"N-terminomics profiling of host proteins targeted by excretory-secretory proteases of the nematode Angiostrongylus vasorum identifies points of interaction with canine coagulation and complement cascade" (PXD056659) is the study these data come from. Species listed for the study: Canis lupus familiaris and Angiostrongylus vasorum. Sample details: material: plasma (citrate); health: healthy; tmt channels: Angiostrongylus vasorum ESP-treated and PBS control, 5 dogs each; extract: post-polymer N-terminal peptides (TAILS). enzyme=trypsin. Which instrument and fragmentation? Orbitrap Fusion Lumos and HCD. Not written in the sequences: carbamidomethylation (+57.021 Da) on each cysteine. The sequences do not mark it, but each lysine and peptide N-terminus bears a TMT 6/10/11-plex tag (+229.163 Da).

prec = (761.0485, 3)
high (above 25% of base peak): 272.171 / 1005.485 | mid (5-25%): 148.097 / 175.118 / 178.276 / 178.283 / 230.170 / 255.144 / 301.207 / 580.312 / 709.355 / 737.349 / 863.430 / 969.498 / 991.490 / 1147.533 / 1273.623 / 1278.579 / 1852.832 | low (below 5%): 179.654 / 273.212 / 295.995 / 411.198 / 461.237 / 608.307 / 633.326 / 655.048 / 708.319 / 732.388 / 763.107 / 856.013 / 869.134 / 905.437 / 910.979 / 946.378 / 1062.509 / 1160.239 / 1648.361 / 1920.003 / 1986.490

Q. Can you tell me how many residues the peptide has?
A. 15 amino acid residues.

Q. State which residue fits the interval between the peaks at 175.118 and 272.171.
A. Measured gap 97.053 versus residue mass 97.053: a match to proline (P).

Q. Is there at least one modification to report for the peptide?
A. No reportable modification.

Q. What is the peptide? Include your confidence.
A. ACFEPANQMVKCDPR 0.99

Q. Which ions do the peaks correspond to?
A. {"y1": 175.12, "y2": 272.17, "b1": 301.21, "b2": 461.24, "b3": 608.31, "b4": 737.35, "b6": 905.44, "b8": 1147.53, "b9": 1278.58, "b13 2+": 1005.49, "y2-NH3": 255.14, "a1": 273.21, "a3": 580.31, "a4": 709.36, "int PANQ": 411.20, "int KCD": 633.33, "int VKCD": 732.39, "tag ion": 230.17}

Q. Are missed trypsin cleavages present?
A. The count is 1, after K11.

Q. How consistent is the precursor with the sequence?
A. From the calculated m/z, 761.0479, an error of +0.8 ppm follows.

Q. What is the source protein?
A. Tubulin alpha chain (TUBA1C, A0A8P0TCW7, Canis lupus), residues 342 to 356 (other genes whose proteins hold it: 11).